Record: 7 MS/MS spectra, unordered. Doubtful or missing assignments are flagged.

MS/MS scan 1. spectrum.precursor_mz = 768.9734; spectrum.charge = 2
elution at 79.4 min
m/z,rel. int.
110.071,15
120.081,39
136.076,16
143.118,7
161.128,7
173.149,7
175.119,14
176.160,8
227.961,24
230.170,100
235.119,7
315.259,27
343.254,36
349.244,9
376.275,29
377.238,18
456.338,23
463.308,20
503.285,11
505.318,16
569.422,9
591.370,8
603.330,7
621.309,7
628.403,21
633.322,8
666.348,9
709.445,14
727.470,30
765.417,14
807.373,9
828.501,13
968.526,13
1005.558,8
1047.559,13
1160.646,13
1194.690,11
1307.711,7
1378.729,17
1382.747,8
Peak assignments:
y1+ +K(+229.16) 376.28
y2+ +S 463.31
y4+ +FV 709.45
y7+ +GSD 968.53
y9+ +LL 1194.69
b1+ +(+229.16)-I 343.25
b2+ +L 456.34
b3+ +L 569.42
b6+ +GSD 828.50
a1+ 315.26
imm(F) 120.08
whole tag 230.17
Candidate: (+229.16)-ILLGSDFVSK(+229.16)
Chance of being right: 0.99
Mass error: -0.4 ppm | Bond coverage: 6 of 9 | Species: Drosophila melanogaster

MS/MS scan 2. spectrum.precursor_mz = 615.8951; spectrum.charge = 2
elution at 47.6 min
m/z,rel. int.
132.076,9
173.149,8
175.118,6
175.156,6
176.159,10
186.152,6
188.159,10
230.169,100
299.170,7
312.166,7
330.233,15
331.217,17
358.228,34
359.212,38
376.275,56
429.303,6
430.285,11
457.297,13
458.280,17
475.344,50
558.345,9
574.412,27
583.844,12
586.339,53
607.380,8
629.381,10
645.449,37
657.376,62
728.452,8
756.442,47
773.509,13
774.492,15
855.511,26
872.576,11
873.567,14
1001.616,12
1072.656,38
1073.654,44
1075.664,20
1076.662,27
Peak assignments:
y1+ +K(+229.16) 376.28
y2+ +V 475.34
y3+ +V 574.41
y4+ +A 645.45
y5+ +Q 773.51
y6+ +V 872.58
b1+ +(+229.16)-E 359.21
b2+ +V 458.28
b3+ +Q 586.34
b4+ +A 657.38
b5+ +V 756.44
b6+ +V 855.51
a1+ 331.22
a2+ 430.29
a3+ 558.35
a4+ 629.38
a5+ 728.45
precursor-NH3++ 607.38
internal-VQA 299.17
whole tag 230.17
Candidate: (+229.16)-EVQAVVK(+229.16)
Chance of being right: 0.55
Other candidates: (+229.16)-VEQAVVK(+229.16) 0.20

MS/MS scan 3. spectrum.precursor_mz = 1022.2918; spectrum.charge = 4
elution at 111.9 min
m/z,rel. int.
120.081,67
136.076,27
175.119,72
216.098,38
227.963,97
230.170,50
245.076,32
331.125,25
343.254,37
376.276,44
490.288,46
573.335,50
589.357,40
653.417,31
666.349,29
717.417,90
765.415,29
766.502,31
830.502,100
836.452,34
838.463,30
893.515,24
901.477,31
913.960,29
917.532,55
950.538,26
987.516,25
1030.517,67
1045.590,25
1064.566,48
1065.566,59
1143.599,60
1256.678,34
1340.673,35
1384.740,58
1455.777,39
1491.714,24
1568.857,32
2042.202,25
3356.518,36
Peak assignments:
y1+ +R 175.12
y5+ 573.34
y8+ +QAE 901.48
y9+ +E 1030.52
y10+ +L 1143.60
y11+ +L 1256.68
y13+ +GA 1384.74
y14+ +A 1455.78
y15+ +L 1568.86
b1+ +(+229.16)-L 343.25
b2+ +M(+15.99) 490.29
b3+ +V 589.36
b4+ +Q 717.42
b5+ +L 830.50
b6+ +S 917.53
b7+ +Q 1045.59
b4-CH4SO+ 653.42
b5-CH4SO+ 766.50
internal-SQ 216.10
internal-DE 245.08
internal-SQD 331.13
whole tag 230.17
Candidate: (+229.16)-LM(+15.99)VQLSQSQDDEIGDGTTGVVVLAGALLEQAEGLIDR
Chance of being right: 0.90
Mass error: +8.3 ppm | Bond coverage: 16 of 36

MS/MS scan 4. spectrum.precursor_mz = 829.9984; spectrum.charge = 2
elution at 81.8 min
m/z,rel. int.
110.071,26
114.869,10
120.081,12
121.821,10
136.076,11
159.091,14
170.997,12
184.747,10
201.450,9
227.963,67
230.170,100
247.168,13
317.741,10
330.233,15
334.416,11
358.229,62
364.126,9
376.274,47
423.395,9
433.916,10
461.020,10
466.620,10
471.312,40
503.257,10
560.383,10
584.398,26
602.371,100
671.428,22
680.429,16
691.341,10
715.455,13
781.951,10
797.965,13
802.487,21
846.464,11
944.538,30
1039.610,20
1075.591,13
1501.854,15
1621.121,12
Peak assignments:
y1+ +K(+229.16) 376.27
y3+ +PE 602.37
y4+ +L 715.46
y5+ +S 802.49
y7+ +SW 1075.59
b1+ +(+229.16)-Q 358.23
b2+ +L 471.31
b3+ +L 584.40
b4+ +S 671.43
b6+ +WS 944.54
b7-H2O+ 1039.61
a1+ 330.23
imm(W) 159.09
whole tag 230.17
Candidate: (+229.16)-QLLSWSLPEK(+229.16)
Chance of being right: 0.99
Mass error: +0.8 ppm | Bond coverage: 8 of 9 | Species: Drosophila melanogaster

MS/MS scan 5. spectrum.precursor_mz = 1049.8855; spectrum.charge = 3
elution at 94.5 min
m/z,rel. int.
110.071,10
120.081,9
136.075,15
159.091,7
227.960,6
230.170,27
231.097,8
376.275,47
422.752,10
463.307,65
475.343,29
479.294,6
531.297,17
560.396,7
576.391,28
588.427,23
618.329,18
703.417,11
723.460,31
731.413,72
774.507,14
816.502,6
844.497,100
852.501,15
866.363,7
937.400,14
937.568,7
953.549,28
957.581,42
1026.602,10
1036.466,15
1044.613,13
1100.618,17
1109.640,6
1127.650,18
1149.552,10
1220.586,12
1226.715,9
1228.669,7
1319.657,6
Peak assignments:
y1+ +K(+229.16) 376.28
y2+ +S 463.31
y3+ +I 576.39
y4+ +F 723.46
y5+ +E 852.50
y6+ +T 953.55
y7+ +F 1100.62
y8+ +Q 1228.67
b3+ +(+229.16)-VSD 531.30
b4+ +S 618.33
b5+ +L 731.41
b6+ +L 844.50
b7+ +I 957.58
b8+ +S 1044.61
b8-H2O+ 1026.60
b9-H2O+ 1127.65
b10-H2O+ 1226.72
a5+ 703.42
a6+ 816.50
internal-TE 231.10
imm(F) 120.08
whole tag 230.17
Candidate: (+229.16)-VSDSLLISTVGESGDTEQFTEFISK(+229.16)
Chance of being right: 0.99
Mass error: +2.2 ppm | Bond coverage: 14 of 24 | Species: Drosophila melanogaster

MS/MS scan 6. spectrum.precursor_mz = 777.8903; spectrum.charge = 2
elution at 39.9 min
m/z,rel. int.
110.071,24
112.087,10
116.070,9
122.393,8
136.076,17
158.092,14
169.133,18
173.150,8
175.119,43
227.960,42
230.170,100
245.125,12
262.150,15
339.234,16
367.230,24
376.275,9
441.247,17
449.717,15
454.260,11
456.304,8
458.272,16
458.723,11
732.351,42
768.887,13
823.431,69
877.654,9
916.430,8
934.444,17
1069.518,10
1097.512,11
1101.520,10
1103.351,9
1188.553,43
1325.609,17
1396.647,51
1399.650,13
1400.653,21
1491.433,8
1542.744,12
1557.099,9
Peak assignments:
y1+ +R 175.12
y2+ +S 262.15
y4+ +PV 458.27
y7+ +TTY 823.43
y9+ +YD 1101.52
y10+ +S 1188.55
b1+ +(+229.16)-H 367.23
b2+ +S 454.26
b4+ +YD 732.35
b6+ +TT 934.44
b7+ +Y 1097.51
y1-NH3+ 158.09
y2-NH3+ 245.13
y4-NH3+ 441.25
b6-H2O+ 916.43
b6-H2O++ 458.72
a1+ 339.23
a7+ 1069.52
precursor-H2O++ 768.89
imm(H) 110.07
imm(R-NH3) 112.09
imm(Y) 136.08
whole tag 230.17
Candidate: (+229.16)-HSYDTTYPVSR
Chance of being right: 0.99
Mass error: -1.1 ppm | Bond coverage: 7 of 10 | Species: Drosophila melanogaster

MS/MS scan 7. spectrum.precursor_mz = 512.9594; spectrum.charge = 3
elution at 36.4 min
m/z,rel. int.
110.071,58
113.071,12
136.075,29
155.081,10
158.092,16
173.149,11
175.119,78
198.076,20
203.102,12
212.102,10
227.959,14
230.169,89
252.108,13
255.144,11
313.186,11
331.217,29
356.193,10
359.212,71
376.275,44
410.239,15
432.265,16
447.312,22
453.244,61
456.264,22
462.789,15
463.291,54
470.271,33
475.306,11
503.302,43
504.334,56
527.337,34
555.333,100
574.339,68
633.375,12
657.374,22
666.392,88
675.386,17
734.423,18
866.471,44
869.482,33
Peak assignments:
y1+ +K(+229.16) 376.28
y2+ +A 447.31
y3+ +G 504.33
y4+ +E 633.38
y5+ +T 734.42
b1+ +(+229.16)-T 331.22
b2+ +T 432.27
b3+ +A 503.30
b4+ +A 574.34
b5+ +T 675.39
b5-H2O+ 657.37
a3+ 475.31
whole tag 230.17
Candidate: (+229.16)-TTAATQTEGAK(+229.16)
Chance of being right: 0.99
Mass error: +0.2 ppm | Bond coverage: 10 of 10 | Species: Drosophila melanogaster

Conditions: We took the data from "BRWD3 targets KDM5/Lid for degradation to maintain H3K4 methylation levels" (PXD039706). The sample was prepared from Drosophila melanogaster. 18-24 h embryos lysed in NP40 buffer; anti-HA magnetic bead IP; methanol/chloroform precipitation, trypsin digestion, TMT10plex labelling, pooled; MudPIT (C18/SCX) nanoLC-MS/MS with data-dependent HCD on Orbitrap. Conditions of this sample: material: embryos; time: 18-24 h after egg laying; extract: anti-HA immunoprecipitation; mixed conditions: BRWD3-HA IP and Oregon-R control IP, 3 replicates each. Peptides were generated by digestion with trypsin. Fragmentation: HCD; instrument: Orbitrap Fusion.